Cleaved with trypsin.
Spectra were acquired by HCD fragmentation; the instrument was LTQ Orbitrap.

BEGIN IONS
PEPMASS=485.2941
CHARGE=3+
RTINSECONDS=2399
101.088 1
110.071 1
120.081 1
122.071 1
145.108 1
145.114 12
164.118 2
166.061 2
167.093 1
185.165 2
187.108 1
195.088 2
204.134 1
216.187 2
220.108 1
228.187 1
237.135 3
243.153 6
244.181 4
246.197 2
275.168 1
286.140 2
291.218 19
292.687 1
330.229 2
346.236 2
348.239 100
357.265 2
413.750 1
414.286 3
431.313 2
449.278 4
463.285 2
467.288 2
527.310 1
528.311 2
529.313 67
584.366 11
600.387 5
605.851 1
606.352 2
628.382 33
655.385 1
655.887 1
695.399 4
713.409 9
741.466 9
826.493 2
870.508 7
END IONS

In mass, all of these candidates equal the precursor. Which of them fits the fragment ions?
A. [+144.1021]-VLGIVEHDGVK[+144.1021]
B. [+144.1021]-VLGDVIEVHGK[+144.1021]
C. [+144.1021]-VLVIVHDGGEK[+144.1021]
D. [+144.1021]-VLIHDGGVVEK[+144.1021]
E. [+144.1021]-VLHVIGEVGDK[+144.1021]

Candidate B, [+144.1021]-VLGDVIEVHGK[+144.1021]. Ion matches (b and y): 5 for A, 17 for B, 4 for C, 4 for D and 4 for E.

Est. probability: 99%
Ion assignments:
348.239	y_2
529.313	b_4
628.382	b_5
291.218	y_1
584.366	y_4
741.466	b_6
713.409	y_5
870.508	b_7
243.153	y_3^2
600.387	a_5
244.181	b_1
695.399	y_5-H2O
414.286	b_3
237.135	internal VH
286.140	internal LGD
195.088	internal HG
330.229	y_2-H2O
463.285	y_7^2
216.187	a_1
467.288	y_3-H2O
357.265	b_2
606.352	y_10^2 M+1
826.493	y_6
110.071	H immonium
605.851	y_10^2
413.750	y_6^2
292.687	y_4^2
167.093	internal HG-CO